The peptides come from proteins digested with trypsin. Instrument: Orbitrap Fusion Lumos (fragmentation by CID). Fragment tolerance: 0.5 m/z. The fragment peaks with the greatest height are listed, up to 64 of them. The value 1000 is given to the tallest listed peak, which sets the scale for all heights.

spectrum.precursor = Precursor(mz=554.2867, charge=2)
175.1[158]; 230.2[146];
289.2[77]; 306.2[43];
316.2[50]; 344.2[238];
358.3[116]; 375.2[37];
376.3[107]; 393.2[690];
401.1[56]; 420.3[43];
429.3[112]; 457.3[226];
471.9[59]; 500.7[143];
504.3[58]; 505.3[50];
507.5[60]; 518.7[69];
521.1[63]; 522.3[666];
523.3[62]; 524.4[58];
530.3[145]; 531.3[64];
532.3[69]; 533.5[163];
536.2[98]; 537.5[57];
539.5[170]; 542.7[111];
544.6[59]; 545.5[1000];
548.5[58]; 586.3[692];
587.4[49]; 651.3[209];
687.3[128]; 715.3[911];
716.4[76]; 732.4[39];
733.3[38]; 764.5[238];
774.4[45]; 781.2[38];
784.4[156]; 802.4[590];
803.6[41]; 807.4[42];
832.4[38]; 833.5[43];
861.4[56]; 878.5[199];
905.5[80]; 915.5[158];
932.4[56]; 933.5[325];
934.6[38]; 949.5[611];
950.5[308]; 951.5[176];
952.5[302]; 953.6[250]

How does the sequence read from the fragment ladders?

Precursor m/z = 554.2867, charge = 2+, neutral mass = 1106.559 Da.

The y ions, taken from the C-terminus, build up from water plus a proton (19.018):
y1 175.1: +156.1 = R
y2 306.2: +131.1 = M
y3 393.2: +87.0 = S
y4 522.3: +129.1 = E
y5 651.3: +129.0 = E
y6 764.5: +113.2 = L/I
From the last y ion up to MH+: 343.1 = N with the terminal +229.16

b ladder, read from the N-terminal end, beginning with a proton (1.007):
b1 344.2: +343.2 = N with the terminal +229.16
b2 457.3: +113.1 = L/I
b3 586.3: +129.0 = E
b4 715.3: +129.0 = E
b5 802.4: +87.1 = S
b6 933.5: +131.1 = M
From the last b ion to the whole peptide (MH+ - H2O): 156.1 = R

So the match is [TMT6plex]-NIEESMR, and its mass works out to 1106.559 Da. The masses do not tell L from I, so that choice is not read from the ladders.

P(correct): 99%
Ion assignments: y1+ = 175.1; y2-NH3+ = 289.2; y2+ = 306.2; a1+ = 316.2; b1+ = 344.2; y3-H2O+ = 375.2; y3-NH3+ = 376.3; y3+ = 393.2; a2+ = 429.3; b2+ = 457.3; y4-H2O+ = 504.3; y4+ = 522.3; y4+ iso1 = 523.3; p-H2O++ = 545.5; b3+ = 586.3; b3+ iso1 = 587.4; y5+ = 651.3; b4+ = 715.3; b4+ iso1 = 716.4; y6+ = 764.5; b5-H2O+ = 784.4; b5+ = 802.4; b5+ iso1 = 803.6; a6+ = 905.5; b6-H2O+ = 915.5; b6+ = 933.5; b6+ iso1 = 934.6